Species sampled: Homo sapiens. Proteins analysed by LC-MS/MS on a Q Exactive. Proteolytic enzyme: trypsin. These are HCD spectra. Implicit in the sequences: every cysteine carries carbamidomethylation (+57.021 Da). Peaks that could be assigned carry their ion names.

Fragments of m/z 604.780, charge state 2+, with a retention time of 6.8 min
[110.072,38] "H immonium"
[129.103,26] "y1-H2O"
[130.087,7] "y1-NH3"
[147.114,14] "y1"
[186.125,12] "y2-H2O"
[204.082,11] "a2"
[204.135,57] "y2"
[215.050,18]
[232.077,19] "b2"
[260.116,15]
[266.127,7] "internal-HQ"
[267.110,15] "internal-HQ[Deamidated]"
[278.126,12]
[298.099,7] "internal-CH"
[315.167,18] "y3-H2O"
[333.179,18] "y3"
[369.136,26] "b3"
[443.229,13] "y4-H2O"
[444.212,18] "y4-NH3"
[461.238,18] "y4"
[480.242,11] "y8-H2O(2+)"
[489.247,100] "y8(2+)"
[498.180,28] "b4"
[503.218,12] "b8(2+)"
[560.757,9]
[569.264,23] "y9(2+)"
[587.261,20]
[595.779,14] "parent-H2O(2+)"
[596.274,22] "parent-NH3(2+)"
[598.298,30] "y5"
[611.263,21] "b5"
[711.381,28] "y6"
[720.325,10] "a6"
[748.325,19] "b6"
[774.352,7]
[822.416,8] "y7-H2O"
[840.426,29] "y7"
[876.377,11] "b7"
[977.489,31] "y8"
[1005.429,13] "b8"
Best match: ACHQ[Deamidated]LHQEGK (high, 99%)
Theoretical neutral mass: 1207.5404 Da
Explained intensity: 90%
Bond coverage: 9 of 9
Measured neutral mass: 1207.545 Da